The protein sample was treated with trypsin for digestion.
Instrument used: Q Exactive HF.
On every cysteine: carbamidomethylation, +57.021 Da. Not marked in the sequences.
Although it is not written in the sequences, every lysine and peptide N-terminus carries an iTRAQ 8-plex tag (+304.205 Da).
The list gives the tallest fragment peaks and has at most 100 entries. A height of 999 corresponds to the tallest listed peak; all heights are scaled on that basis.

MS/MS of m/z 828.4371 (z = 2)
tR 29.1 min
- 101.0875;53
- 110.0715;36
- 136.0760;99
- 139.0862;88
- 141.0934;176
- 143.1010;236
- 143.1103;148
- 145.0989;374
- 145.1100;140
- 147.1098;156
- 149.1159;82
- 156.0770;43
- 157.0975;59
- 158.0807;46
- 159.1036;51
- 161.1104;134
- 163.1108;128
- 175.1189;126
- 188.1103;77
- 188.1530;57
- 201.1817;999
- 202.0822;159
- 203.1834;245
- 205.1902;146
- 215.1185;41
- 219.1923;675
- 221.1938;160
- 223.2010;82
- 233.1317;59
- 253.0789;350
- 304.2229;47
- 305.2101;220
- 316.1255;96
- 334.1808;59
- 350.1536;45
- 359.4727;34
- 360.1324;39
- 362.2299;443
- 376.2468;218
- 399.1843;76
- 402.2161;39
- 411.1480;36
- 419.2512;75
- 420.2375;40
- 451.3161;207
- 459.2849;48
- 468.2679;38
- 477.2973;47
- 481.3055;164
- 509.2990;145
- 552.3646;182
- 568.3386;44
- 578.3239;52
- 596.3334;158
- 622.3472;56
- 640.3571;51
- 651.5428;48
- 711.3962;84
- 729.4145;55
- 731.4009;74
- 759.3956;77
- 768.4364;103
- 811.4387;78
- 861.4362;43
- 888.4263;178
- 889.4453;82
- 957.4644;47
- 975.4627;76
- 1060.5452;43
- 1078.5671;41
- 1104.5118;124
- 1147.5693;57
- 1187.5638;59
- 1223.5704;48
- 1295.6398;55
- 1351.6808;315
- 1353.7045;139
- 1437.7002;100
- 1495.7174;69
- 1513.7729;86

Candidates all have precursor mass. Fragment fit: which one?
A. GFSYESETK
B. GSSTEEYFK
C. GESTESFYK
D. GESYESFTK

Candidate A.

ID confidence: firm
Matched peaks:
136.0760 → immonium Y
305.2101 → whole tag
362.2299 → b1
451.3161 → y1
481.3055 → a2
509.2990 → b2
552.3646 → y2
568.3386 → a3
578.3239 → b3-H2O
596.3334 → b3
731.4009 → a4
759.3956 → b4
768.4364 → y4
888.4263 → b5
957.4644 → b6-H2O
975.4627 → b6
1060.5452 → y6
1104.5118 → b7
1147.5693 → y7
1187.5638 → b8-H2O